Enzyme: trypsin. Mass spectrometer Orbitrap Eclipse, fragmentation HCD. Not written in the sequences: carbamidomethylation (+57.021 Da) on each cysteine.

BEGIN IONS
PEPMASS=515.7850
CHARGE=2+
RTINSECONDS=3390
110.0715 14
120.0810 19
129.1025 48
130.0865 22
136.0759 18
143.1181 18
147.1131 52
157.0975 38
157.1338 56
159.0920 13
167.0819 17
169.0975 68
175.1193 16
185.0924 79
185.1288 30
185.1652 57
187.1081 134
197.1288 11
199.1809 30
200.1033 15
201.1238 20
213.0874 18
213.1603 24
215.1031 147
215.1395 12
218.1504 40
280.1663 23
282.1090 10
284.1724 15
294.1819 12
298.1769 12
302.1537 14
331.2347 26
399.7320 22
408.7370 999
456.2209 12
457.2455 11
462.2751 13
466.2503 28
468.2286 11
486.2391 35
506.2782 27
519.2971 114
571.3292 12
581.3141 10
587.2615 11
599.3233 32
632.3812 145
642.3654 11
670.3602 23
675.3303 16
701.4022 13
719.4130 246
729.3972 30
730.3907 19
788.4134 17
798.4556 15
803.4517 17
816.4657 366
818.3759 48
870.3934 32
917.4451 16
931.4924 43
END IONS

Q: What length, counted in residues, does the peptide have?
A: 10 residues.

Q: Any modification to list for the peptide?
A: No, none to report.

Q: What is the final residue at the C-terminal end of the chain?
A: Lysine, K.

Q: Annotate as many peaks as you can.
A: 147.1131: y1, 218.1504: y2, 331.2347: y3, 462.2751: y4, 519.2971: y5, 632.3812: y6, 719.4130: y7, 816.4657: y8, 408.7370: y8^2, 931.4924: y9, 466.2503: y9^2, 215.1031: b2, 129.1025: y1-H2O, 130.0865: y1-NH3, 201.1238: y2-NH3, 701.4022: y7-H2O, 798.4556: y8-H2O, 399.7320: y8-H2O^2, 457.2455: y9-H2O^2, 187.1081: a2, 157.0975: PS-CO internal, 157.1338: IA-CO internal, 167.0819: PS-H2O internal, 185.0924: PS internal, 185.1288: IA internal, 213.0874: DP internal, 280.1663: PSL-H2O internal, 298.1769: PSL internal, 302.1537: LGM internal, 486.2391: PSLGM internal, 599.3233: PSLGMI internal

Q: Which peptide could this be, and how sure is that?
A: VDPSLGMIAK
Est. probability: 0.99

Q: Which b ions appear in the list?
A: b2.

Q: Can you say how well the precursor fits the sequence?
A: +2.5 ppm, based on a calculated m/z of 515.7837.